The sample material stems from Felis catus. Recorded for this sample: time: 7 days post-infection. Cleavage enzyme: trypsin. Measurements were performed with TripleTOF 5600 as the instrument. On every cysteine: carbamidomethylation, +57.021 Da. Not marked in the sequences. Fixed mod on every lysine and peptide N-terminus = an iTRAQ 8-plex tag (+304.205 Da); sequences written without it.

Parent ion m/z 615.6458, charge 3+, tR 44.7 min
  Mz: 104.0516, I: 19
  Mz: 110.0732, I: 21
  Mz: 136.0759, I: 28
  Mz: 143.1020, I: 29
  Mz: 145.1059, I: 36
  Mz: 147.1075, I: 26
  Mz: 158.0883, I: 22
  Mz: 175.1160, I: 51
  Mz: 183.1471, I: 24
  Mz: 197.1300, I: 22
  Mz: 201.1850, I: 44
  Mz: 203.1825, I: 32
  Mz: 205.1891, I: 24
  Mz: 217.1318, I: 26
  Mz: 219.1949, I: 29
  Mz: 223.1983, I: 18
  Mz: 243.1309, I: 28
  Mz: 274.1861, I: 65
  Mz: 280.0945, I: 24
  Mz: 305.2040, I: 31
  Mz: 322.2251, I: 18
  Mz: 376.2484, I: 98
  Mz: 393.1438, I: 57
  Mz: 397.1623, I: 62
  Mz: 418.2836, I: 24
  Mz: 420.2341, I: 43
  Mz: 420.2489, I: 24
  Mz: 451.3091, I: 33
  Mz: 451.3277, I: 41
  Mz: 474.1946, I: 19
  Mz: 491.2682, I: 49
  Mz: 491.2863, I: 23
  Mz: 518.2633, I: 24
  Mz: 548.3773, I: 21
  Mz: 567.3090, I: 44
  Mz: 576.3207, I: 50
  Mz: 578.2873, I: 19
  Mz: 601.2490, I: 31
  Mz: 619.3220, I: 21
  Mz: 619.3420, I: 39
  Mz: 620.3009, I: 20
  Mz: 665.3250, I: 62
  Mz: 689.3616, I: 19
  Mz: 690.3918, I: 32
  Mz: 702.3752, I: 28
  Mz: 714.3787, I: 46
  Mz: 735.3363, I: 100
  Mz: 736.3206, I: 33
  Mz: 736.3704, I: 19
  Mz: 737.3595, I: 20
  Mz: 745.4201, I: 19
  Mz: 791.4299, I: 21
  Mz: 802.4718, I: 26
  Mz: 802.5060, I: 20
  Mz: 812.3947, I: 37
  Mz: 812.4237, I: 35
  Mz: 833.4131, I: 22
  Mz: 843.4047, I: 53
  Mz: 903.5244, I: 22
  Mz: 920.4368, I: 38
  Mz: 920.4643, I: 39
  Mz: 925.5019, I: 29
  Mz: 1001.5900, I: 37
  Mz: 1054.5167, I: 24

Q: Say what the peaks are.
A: y1 = 175.1160, y2 = 274.1861, b1 = 376.2484, y4 = 518.2633, b3 = 619.3420, y5 = 665.3250, b4-H2O = 702.3752, y12++ = 735.3363, b5 = 791.4299, y6 = 812.3947, b6 = 920.4643, y8 = 1054.5167

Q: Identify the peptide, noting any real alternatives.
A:
1) AQDTAELFFEDVR - 0.99

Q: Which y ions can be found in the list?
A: y1, y2, y4, y5, y6, y8 and y12.

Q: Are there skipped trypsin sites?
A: None were missed.

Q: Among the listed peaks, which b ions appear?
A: b1, b3, b5 and b6.

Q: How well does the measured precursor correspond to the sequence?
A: Calculated m/z 615.6492 implies an error of -5.6 ppm.